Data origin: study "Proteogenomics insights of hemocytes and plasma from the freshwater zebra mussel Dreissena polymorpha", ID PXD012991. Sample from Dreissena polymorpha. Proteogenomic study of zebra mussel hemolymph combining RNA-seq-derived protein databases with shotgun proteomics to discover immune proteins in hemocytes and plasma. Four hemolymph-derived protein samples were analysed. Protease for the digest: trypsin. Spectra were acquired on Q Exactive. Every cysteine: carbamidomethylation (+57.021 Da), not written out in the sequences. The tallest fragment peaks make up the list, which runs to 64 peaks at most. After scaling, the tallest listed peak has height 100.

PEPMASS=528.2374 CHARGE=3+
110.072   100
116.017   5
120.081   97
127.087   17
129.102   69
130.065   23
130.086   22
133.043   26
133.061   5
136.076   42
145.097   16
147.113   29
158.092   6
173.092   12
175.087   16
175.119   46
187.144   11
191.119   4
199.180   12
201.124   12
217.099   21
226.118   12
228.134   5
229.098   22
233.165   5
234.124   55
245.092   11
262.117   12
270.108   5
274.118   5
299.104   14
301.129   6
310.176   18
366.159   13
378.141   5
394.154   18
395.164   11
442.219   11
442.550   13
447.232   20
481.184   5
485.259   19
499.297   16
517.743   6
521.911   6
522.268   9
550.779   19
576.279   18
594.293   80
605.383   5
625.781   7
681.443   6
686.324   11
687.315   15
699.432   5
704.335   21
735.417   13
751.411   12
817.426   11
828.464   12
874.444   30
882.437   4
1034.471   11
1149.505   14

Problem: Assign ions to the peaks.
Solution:
147.113	y1
310.176	y2
447.232	y3
576.279	y4
704.335	y5
817.426	y6
874.444	y7
1034.471	y8
517.743	y8 2+
1149.505	y9
625.781	y10 2+
262.117	b2
129.102	y1-H2O
130.086	y1-NH3
686.324	y5-H2O
687.315	y5-NH3
245.092	b2-NH3
234.124	a2
145.097	internal AT-CO
173.092	internal AT
301.129	internal HY
110.072	imm(H)
120.081	imm(F)
133.043	imm(C(cam))
136.076	imm(Y)

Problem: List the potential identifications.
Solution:
#1 NFATDCGLQEHYK | 0.99

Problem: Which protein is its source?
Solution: Uncharacterized protein (DPMN_129293, A0A9D4JY50), residues 53 to 65.